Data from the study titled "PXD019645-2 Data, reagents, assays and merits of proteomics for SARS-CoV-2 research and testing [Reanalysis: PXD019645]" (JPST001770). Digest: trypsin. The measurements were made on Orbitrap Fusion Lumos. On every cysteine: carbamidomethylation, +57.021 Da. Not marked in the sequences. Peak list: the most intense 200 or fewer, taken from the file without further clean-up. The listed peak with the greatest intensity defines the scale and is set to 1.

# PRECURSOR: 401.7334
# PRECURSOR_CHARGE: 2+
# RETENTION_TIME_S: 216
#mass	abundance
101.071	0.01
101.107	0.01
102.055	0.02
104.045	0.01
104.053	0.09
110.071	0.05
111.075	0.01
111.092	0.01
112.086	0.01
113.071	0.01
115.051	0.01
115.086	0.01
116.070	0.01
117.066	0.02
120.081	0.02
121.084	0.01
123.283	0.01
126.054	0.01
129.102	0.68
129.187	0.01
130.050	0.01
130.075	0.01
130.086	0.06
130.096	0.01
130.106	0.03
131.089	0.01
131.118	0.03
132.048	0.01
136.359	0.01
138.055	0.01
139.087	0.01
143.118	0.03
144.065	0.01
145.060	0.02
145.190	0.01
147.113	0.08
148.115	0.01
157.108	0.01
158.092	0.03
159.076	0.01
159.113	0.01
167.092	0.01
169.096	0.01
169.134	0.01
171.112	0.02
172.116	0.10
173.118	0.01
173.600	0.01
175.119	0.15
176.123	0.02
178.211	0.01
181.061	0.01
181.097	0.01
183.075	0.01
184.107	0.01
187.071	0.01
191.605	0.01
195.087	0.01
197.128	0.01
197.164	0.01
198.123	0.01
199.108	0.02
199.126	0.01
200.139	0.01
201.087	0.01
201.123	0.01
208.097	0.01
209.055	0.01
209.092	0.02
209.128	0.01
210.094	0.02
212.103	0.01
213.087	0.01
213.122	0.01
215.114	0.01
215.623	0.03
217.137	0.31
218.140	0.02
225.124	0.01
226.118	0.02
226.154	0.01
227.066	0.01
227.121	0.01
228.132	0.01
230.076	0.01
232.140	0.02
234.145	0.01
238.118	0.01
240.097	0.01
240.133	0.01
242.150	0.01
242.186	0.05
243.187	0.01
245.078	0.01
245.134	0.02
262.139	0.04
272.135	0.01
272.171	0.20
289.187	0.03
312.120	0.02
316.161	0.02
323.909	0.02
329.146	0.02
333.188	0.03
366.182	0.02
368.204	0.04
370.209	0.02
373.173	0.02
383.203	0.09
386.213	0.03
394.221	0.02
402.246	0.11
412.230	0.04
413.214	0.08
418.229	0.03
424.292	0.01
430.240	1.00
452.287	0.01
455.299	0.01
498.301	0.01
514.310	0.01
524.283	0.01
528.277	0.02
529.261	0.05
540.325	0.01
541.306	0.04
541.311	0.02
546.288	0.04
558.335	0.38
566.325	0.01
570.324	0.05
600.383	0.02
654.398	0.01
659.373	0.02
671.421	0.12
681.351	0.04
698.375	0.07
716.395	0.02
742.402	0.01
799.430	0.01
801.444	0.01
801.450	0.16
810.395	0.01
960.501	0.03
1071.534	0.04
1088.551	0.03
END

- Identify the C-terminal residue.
  Arginine, written R.

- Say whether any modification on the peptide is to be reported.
  No modifications to list.

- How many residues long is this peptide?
  A total of 7 residues.

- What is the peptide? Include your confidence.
    MLKPTGR (0.99)

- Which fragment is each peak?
  K immonium = 101.107, M immonium = 104.053, R-17 immonium = 112.086, y1-18 = 157.108, y1-17 = 158.092, TG internal = 159.076, PT-28 internal = 171.112, y1 = 175.119, y1 isotope = 176.123, PT-18 internal = 181.097, PT internal = 199.108, y2-17 = 215.114, y4^2+ = 215.623, a2 = 217.137, a2 isotope = 218.140, KP internal = 226.154, y2 = 232.140, LK internal = 242.186, LK internal isotope = 243.187, b2 = 245.134, y3-17 = 316.161, y3 = 333.188, y4-18 = 412.230, y4-17 = 413.214, y4 = 430.240, y5-18 = 540.325, y5-17 = 541.311, y5 = 558.335, y6-17 = 654.398, y6 = 671.421